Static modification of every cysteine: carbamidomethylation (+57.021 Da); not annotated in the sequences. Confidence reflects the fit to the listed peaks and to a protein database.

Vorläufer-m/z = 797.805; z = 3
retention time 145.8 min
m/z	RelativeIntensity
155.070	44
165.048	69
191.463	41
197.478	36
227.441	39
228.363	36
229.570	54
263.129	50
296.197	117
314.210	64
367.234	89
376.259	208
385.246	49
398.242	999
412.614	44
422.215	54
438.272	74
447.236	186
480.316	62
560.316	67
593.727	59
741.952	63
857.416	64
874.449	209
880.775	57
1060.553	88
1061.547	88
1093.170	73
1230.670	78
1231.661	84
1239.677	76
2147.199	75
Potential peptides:
1) LSILAPVGIALLGLSVGQEINWK [90%]
Modified residues: none
Chemical formula: C112H187N27O30
Intensity explained: 34%
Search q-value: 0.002
Protein: Transcription elongation factor GreAB (B9G79_16805, A0A1Z3NCE6)
Position in protein: 88-110
Neutral mass: 2390.393 Da
What each peak is: 447.236 y3+, 560.316 y4+, 874.449 y7+, 1060.553 y9+, 1230.670 y11+, 314.210 b3+, 857.416 y7-NH3+, 296.197 b3-H2O+, 480.316 b5-H2O+, 367.234 internal PVGI, 385.246 internal SILA, 438.272 internal PVGIA

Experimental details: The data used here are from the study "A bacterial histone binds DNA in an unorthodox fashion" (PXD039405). Sample conditions: organism: Bdellovibrio bacteriovorus; material: cells; extract: whole cell extract; method: Q Exactive, HCD, 120 min gradient. Protein cleavage by trypsin. Note that fragmentation was by HCD.